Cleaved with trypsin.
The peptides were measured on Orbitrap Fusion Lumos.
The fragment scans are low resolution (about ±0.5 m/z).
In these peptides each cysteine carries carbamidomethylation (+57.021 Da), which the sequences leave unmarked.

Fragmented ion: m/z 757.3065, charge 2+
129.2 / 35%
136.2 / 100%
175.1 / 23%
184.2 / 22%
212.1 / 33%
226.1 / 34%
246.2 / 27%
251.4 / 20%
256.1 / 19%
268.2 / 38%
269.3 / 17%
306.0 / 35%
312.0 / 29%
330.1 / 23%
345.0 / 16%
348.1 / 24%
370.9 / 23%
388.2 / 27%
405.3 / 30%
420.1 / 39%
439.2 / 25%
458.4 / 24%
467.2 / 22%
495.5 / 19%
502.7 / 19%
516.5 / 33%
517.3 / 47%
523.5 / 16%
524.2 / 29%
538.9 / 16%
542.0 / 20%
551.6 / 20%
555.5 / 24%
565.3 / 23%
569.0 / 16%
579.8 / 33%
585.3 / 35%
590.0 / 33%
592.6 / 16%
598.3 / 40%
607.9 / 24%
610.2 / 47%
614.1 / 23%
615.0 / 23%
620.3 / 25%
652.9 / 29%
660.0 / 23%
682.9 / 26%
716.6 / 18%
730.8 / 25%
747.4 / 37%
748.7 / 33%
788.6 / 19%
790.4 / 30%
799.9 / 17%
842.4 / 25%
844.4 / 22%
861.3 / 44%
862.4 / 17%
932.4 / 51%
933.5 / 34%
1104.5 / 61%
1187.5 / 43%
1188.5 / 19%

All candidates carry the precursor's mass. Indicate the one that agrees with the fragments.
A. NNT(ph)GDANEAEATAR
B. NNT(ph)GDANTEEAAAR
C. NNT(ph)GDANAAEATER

Option B. The b and y ion matches total 9 for A, 11 for B and 9 for C.

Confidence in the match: almost certain, 99%
Peak identities: 175.1: y1+, 212.1: b2-NH3+, 246.2: y2+, 312.0: b3-H3PO4+, 388.2: y4+, 517.3: y5+, 524.2: y10++, 747.4: y7+, 844.4: y8-NH3+, 861.3: y8+, 862.4: y8+ isotope, 932.4: y9+, 933.5: y9+ isotope, 1104.5: y11+, 1187.5: y12-H3PO4+, 1188.5: y12-H3PO4+ isotope